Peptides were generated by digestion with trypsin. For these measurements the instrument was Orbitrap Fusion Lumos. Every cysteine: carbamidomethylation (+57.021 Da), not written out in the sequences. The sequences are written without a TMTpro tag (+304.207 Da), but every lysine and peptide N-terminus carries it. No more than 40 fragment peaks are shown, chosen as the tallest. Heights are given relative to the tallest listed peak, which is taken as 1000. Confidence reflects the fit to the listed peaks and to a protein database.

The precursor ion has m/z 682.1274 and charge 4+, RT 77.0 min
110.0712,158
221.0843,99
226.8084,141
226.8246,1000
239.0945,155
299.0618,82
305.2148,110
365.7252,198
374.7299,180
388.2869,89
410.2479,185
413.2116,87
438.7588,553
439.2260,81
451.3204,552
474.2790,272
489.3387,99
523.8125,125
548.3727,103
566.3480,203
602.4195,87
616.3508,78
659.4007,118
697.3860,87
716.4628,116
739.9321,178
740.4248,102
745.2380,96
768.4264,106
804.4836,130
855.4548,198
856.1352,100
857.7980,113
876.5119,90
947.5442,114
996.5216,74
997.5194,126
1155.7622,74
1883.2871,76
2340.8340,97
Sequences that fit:
#1 SLATAAGAVAGGVAGQGVQSAMN[+0.9840]K, probable
Error: +2.9 ppm
Intensity explained: 27%
Bonds covered: 7 of 23
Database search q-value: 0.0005
Observed mass: 2724.480 Da
Residues the ladder does not order: S1-G7, V9-Q19
Identified fragments:
m/z 451.3204: y1
m/z 566.3480: y2
m/z 855.4548: y5
m/z 659.4007: b4-H2O
m/z 947.5442: b8
m/z 305.2148: tag ion
m/z 768.4264: y4
m/z 548.3727: a3
m/z 876.5119: b7
m/z 697.3860: y3
m/z 413.2116: int. QGVQ